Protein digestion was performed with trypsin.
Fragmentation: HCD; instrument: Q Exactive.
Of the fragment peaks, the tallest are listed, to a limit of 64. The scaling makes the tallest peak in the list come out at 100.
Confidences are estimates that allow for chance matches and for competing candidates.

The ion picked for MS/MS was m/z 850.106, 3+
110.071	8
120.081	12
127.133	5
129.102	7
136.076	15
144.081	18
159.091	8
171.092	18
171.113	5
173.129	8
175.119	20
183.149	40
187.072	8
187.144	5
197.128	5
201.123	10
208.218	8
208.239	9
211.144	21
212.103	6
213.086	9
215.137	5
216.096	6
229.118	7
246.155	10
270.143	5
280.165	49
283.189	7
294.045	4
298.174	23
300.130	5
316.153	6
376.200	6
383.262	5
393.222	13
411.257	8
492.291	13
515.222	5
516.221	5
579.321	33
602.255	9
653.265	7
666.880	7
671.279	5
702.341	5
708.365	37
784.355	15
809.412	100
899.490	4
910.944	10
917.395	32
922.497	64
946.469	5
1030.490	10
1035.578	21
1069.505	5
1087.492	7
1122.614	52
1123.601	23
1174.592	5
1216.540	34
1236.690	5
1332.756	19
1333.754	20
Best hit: (fo)-WTSQSALDLGEPLSLITESVFAR
Reliability: possible
Next best: WTS(fo)QSALDLGEPLSLITESVFAR, unlikely; WTSQS(fo)ALDLGEPLSLITESVFAR, unlikely; WT(fo)SQSALDLGEPLSLITESVFAR, unlikely
These differ only in where the modification sits.
Neutral mass: 2547.296 Da
Peak labels for the leading candidate: {"y7": 809.412, "y8": 922.497, "y10": 1122.614, "internal PLS-H2O": 280.165, "internal PL-CO": 183.149, "y6": 708.365, "b11": 1216.540, "y5": 579.321, "b8": 917.395, "internal PLS": 298.174, "internal PL": 211.144, "y9": 1035.578, "y1": 175.119, "y12 13C": 1333.754, "y12": 1332.756, "b7-H2O": 784.355, "y3": 393.222, "y4": 492.291, "imm(F)": 120.081, "y2": 246.155, "b9": 1030.490, "internal LS": 201.123, "imm(W)": 159.091, "internal LS-CO": 173.129, "internal GE": 187.072, "internal PLSL": 411.257, "b10": 1087.492, "y12^2": 666.880, "internal LD": 229.118, "y3-NH3": 376.200, "internal SQ": 216.096, "b6-H2O": 671.279, "internal IT-CO": 187.144, "b10-H2O": 1069.505, "internal IT": 215.137, "internal LG": 171.113, "internal IT-H2O": 197.128}